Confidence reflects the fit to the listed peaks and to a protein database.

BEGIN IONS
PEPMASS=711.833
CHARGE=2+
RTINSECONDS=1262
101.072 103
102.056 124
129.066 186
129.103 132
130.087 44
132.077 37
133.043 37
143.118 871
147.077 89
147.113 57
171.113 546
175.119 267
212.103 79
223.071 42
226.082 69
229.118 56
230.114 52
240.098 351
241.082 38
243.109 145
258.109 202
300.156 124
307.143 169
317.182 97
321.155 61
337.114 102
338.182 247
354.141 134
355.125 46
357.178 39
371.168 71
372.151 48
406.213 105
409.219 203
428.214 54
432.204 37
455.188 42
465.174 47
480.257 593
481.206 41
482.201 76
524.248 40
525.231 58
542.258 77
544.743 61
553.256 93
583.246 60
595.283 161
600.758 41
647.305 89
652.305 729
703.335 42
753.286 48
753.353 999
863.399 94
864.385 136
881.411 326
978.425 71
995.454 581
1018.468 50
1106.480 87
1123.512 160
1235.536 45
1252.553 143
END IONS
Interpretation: AVEQNQTGDAAYR 0.99
Modified residues: none
Calculated mass: 1421.6535 Da
Matched intensity: 82%
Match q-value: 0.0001
Protein's organism: Sparus aurata
Observed mass: 1421.651 Da
Residues the ladder does not order: A1-V2
Assigned peaks: 101.072 -> imm. Q, 102.056 -> imm. E, 143.118 -> a2, 171.113 -> b2, 175.119 -> y1, 212.103 -> QT-18 internal, 229.118 -> VE internal, 230.114 -> QT internal, 240.098 -> EQ-18 internal, 243.109 -> QN internal, 258.109 -> EQ internal, 300.156 -> b3, 321.155 -> y2-17, 338.182 -> y2, 354.141 -> EQN-18 internal, 357.178 -> VEQ internal, 371.168 -> QNQ internal, 372.151 -> EQN internal, 409.219 -> y3, 428.214 -> b4, 432.204 -> y8-18^2, 480.257 -> y4, 524.248 -> b5-18, 525.231 -> b5-17, 542.258 -> b5, 553.256 -> y10-18^2, 595.283 -> y5, 652.305 -> y6, 753.353 -> y7, 863.399 -> y8-18, 864.385 -> y8-17, 881.411 -> y8, 978.425 -> y9-17, 995.454 -> y9, 1106.480 -> y10-17, 1123.512 -> y10, 1235.536 -> y11-17, 1252.553 -> y11

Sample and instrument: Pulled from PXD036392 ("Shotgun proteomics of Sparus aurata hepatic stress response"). The sample was sourced from Sparus aurata. Conditions of this sample: material: liver; trial: hypoxia; time: 48 h. Digestion: trypsin. Run on Q Exactive.